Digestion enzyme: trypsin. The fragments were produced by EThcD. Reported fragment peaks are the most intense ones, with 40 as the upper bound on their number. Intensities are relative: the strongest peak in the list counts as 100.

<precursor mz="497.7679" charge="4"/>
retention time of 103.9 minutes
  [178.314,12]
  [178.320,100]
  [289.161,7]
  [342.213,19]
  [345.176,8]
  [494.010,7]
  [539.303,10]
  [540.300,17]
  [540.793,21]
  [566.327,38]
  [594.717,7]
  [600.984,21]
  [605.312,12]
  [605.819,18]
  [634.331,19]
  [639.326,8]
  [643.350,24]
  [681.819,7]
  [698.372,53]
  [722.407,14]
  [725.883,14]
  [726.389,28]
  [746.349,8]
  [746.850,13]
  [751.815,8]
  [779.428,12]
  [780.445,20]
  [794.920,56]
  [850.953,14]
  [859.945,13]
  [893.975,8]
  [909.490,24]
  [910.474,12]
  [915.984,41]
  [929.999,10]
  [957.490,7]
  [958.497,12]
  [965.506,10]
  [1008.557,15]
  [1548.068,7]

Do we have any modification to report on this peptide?
No modifications to list.

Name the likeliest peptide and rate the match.
DRLHALGEVAMGLAHEIR - near certain

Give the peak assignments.
289.16,c2
539.30,c4
540.30,c10²⁺
540.79,z10²⁺
605.31,z11²⁺
605.82,c11²⁺
634.33,c12²⁺
698.37,y13²⁺
722.41,z6
725.88,z14²⁺
726.39,c14²⁺
779.43,z7
780.45,c7
794.92,c15²⁺
850.95,z16²⁺
909.49,c8
910.47,z8
915.98,c17²⁺
1008.56,c9